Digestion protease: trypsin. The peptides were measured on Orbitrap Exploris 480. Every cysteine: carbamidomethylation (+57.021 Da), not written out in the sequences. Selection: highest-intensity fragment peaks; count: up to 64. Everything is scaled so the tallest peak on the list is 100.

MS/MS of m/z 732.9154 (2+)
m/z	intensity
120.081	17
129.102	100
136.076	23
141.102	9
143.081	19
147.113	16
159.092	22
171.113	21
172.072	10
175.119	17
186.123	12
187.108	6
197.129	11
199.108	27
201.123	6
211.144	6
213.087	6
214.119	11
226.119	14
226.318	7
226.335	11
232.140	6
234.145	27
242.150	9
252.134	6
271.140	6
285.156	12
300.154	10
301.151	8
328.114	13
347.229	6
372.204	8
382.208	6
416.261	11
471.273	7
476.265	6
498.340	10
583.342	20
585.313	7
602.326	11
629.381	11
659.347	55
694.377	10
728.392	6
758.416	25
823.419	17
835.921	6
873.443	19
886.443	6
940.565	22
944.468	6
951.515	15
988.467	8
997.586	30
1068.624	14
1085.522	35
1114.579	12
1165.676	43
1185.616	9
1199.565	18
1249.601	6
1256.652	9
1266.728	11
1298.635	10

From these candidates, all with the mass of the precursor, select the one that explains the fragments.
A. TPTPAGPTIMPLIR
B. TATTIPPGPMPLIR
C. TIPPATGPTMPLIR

Answer: A (TPTPAGPTIMPLIR). Looking at matched b and y ions, we get 11 for A, 4 for B and 3 for C.

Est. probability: 0.99
What each peak is:
1165.676  y11
997.586  y9
199.108  b2
940.565  y8
171.113  a2
583.342  y11^2+
175.119  y1
226.119  int PAG
1068.624  y10
1266.728  y12
629.381  y5
300.154  b3
498.340  y4
Apparently also in the isolation window: AAVNGLWGKVNPDDVGGEALGR [z=3] - b2 143.081, y2 232.140, b3 242.150, y4 416.261, y6 602.326, y7 659.347, y8 758.416, y9 873.443, y10 988.467, y11 1085.522, y12 1199.565, y13 1298.635